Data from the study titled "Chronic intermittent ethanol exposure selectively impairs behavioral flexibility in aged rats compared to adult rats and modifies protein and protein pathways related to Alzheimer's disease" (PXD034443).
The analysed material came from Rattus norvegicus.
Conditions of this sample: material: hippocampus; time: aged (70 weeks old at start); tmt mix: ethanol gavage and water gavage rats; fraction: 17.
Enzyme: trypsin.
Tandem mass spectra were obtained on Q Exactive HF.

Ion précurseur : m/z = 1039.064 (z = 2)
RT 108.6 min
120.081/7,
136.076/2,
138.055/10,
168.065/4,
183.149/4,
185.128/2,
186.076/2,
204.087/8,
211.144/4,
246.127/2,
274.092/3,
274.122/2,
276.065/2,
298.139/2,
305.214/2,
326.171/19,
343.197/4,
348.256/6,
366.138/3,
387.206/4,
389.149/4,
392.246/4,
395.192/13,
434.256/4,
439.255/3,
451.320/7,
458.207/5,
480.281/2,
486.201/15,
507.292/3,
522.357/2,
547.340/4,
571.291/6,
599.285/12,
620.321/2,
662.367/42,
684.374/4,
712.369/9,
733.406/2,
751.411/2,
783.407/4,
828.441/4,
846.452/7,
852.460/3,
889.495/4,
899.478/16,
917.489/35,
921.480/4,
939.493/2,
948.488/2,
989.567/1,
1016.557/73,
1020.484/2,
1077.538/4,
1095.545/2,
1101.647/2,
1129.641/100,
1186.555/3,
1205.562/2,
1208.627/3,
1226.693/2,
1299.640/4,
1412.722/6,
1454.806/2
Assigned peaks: 948.49 = y8, 434.26 = b1, 547.34 = b2, 662.37 = b3, 846.45 = b5, 917.49 = b6, 1016.56 = b7, 1129.64 = b8, 1226.69 = b9, 1454.81 = b11, 828.44 = b5-18, 899.48 = b6-18, 889.50 = a6, 1101.65 = a8, 183.15 = internal-LP-28, 185.13 = internal-LA, 211.14 = internal-LP, 246.13 = internal-C[Carbamidomethyl]L-28, 274.12 = internal-C[Carbamidomethyl]L, 276.07 = internal-DC[Carbamidomethyl], 326.17 = internal-LDP, 387.21 = internal-C[Carbamidomethyl]LL, 389.15 = internal-LDC[Carbamidomethyl], 439.26 = internal-LPLD, 486.20 = internal-PLDC[Carbamidomethyl], 599.29 = internal-PLDC[Carbamidomethyl]L, 712.37 = internal-PLDC[Carbamidomethyl]LL, 120.08 = F immonium, 305.21 = cleaved tag
Peptide: [TMTpro]-ELDPSAVLPLDC[Carbamidomethyl]LLAF
Estimated confidence: confident
Modified residues: a TMTpro tag on the N-terminus and carbamidomethylation on C12
Formula: C89[13C]7H154N18[15N]2O28S
Theoretical neutral mass: 2076.1138 Da
Bond coverage: 9 of 15
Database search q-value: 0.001
Measured neutral mass: 2076.113 Da
Cleavage: one end was not made by the enzyme